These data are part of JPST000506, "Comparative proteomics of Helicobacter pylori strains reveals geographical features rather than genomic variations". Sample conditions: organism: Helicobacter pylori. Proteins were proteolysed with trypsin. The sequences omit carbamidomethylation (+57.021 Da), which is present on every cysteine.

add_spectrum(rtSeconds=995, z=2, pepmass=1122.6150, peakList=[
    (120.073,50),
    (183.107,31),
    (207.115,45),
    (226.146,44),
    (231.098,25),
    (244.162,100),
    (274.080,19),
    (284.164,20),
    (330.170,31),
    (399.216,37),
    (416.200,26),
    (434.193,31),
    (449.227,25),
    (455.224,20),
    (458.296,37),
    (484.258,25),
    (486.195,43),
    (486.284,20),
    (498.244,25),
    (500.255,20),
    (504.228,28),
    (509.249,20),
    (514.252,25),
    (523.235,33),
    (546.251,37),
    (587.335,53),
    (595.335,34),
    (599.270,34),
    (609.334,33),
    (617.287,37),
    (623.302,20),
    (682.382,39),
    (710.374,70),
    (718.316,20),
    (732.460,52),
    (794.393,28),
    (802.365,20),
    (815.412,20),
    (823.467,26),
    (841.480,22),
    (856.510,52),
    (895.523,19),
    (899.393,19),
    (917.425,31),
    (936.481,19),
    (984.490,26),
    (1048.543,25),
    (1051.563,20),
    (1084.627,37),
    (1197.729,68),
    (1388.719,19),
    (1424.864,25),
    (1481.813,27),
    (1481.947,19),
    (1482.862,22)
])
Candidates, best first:
1. LSFTDAQGKVIDLGVIETIPK [weak, 40%]
2. LSFTDAQGNIIDLGVIETIPK [weak, 40%]
3. something else [very weak, 20%]
More than one sequence is compatible with the scan.
Neutral mass: 2243.215 Da
Peak identities (best match):
| m/z | ion |
|---|---|
| 244.162 | y2 |
| 1197.729 | y11 |
| 587.335 | y5 |
| 856.510 | y8 |
| 458.296 | y4 |
| 546.251 | b5-18 |
| 617.287 | b6-18 |
| 1084.627 | y10 |
| 1424.864 | y13 |
| 802.365 | b8-18 |
| 1388.719 | b13 |